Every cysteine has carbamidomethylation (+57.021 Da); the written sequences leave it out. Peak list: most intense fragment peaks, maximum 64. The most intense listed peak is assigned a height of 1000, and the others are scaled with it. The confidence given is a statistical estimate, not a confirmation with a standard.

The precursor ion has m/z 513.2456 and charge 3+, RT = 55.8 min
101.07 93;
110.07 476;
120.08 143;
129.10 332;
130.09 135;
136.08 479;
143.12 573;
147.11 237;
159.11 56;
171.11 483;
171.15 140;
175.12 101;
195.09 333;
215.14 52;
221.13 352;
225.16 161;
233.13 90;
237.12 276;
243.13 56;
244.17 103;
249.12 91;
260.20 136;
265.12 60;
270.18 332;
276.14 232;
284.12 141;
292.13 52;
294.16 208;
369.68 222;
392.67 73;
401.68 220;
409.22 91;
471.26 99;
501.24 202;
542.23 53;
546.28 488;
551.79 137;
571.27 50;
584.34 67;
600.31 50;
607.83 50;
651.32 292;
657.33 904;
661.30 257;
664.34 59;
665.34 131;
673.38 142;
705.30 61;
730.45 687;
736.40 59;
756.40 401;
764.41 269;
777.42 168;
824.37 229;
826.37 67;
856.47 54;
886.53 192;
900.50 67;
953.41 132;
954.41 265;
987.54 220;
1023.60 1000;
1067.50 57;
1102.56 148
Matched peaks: 175.12 (y1+ +R), 409.22 (y3+ +SF), 546.28 (y4+ +H), 661.30 (y5+ +N[+0.9840]), 824.37 (y6+ +Y), 953.41 (y7+ +E), 171.11 (b2+ +LG), 143.12 (a2+), 110.07 (imm(H)), 120.08 (imm(F)), 136.08 (imm(Y))
Hits:
#1 LGDSVIEYN[+0.9840]HSFR (prob. 99%)
Modifications: deamidation on N9 | Molecular formula: C68H100N18O23 | Monoisotopic mass: 1536.7209 Da | Explained intensity: 25% | Cleavages seen: 7 of 12 | Species: Drosophila melanogaster | Neutral mass: 1536.715 Da

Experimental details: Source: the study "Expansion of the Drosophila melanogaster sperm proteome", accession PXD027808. Sample organism: Drosophila melanogaster. Sample conditions: strain: w1118; material: sperm from seminal vesicles; time: 7 days old; medium: cornmeal medium. The sample was digested using trypsin. Analysis was carried out on Q Exactive.